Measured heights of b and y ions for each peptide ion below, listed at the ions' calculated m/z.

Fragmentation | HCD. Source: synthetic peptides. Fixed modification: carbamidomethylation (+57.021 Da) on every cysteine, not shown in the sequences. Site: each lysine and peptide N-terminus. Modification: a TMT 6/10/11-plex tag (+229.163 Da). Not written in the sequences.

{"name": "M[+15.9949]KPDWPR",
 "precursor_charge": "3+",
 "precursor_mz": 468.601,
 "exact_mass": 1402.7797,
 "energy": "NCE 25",
 "ms2": {"175.119": [8, "y1"], "272.172": [2, "y2"], "367.735": [5, "b2(2+)"], "377.206": [1, "b1"], "458.251": [66, "y3"], "473.775": [100, "b4(2+)"], "514.298": [4, "y6(2+)"], "566.815": [12, "b5(2+)"], "615.341": [3, "b6(2+)"], "670.331": [4, "y5"]}}

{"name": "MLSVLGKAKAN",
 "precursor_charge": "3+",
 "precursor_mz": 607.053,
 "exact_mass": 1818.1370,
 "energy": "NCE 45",
 "ms2": {"133.061": [3, "y1"], "361.211": [100, "b1"], "474.295": [53, "b2"], "523.840": [6, "y6(2+)"], "561.327": [79, "b3"], "580.382": [16, "y7(2+)"], "594.383": [13, "b7(2+)"], "629.916": [8, "y8(2+)"], "632.393": [35, "y4"], "660.395": [44, "b4"], "673.432": [9, "y9(2+)"], "729.974": [15, "y10(2+)"], "773.479": [23, "b5"], "830.501": [14, "b6"], "1046.672": [9, "y6"], "1159.756": [4, "y7"]}}

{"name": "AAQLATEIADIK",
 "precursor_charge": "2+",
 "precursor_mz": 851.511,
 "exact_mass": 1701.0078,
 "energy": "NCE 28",
 "ms2": {"301.207": [20, "b1"], "372.244": [15, "b2"], "376.276": [39, "y1"], "489.360": [100, "y2"], "500.303": [28, "b3"], "604.387": [13, "y3"], "613.387": [31, "b4"], "675.424": [24, "y4"], "684.424": [28, "b5"], "785.472": [16, "b6"], "788.508": [24, "y5"], "914.514": [24, "b7"], "917.551": [12, "y6"], "1018.598": [17, "y7"], "1027.599": [18, "b8"], "1089.635": [20, "y8"], "1098.636": [12, "b9"], "1202.719": [14, "y9"], "1213.663": [71, "b10"], "1326.747": [8, "b11"], "1330.778": [10, "y10"], "1401.815": [11, "y11"]}}

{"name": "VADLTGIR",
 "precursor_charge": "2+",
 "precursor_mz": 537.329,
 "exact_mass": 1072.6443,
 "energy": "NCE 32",
 "ms2": {"175.119": [46, "y1"], "288.203": [2, "y2"], "329.239": [19, "b1"], "345.224": [3, "y3"], "400.276": [6, "b2"], "446.272": [3, "y4"], "515.303": [100, "b3"], "559.356": [82, "y5"], "628.387": [11, "b4"], "674.383": [5, "y6"], "729.434": [12, "b5"], "745.420": [22, "y7"], "786.456": [37, "b6"], "899.540": [14, "b7"]}}

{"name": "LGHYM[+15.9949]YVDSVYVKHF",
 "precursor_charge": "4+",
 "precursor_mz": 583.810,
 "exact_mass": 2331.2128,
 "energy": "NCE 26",
 "ms2": {"166.086": [43, "y1"], "269.171": [43, "b3(2+)"], "303.145": [100, "y2"], "330.705": [29, "y3(2+)"], "350.703": [43, "b4(2+)"], "380.239": [29, "y4(2+)"], "400.276": [14, "b2"], "424.220": [86, "b5(2+)"], "461.771": [29, "y5(2+)"], "505.752": [43, "b6(2+)"], "537.335": [100, "b3"], "554.821": [43, "y7(2+)"], "555.286": [43, "b7(2+)"], "599.302": [43, "y12(3+)"], "612.335": [43, "y8(2+)"], "612.800": [71, "b8(2+)"], "656.316": [71, "b9(2+)"], "660.403": [57, "y3"], "661.869": [29, "y9(2+)"], "677.366": [43, "b13(3+)"], "700.398": [14, "b4"], "705.850": [14, "b10(2+)"], "743.401": [71, "y10(2+)"], "816.918": [14, "y11(2+)"], "922.535": [29, "y5"]}}

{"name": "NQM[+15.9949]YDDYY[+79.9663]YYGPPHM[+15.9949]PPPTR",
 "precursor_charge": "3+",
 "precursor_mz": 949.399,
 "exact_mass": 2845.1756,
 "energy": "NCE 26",
 "ms2": {"175.119": [11, "y1"], "344.213": [4, "b1"], "373.219": [4, "y3"], "426.213": [5, "y7(2+)"], "470.272": [8, "y4"], "472.272": [3, "b2"], "523.266": [73, "y9(2+)"], "551.777": [50, "y10(2+)"], "567.325": [100, "y5"], "619.307": [4, "b3"], "633.308": [21, "y11(2+)"], "714.360": [10, "y6"], "714.840": [14, "y12(2+)"], "782.370": [3, "b4"], "851.419": [5, "y7"], "897.397": [13, "b5"], "917.887": [15, "y14(2+)"], "975.400": [8, "y15(2+)"], "1012.424": [22, "b6"], "1045.525": [18, "y9"], "1066.919": [22, "b14(2+)"], "1102.546": [25, "y10"], "1140.436": [50, "b15(2+)"], "1175.488": [14, "b7"], "1265.609": [7, "y11"], "1418.517": [15, "b8"], "1581.581": [9, "b9"], "1744.644": [9, "b10"], "1801.665": [8, "b11"]}}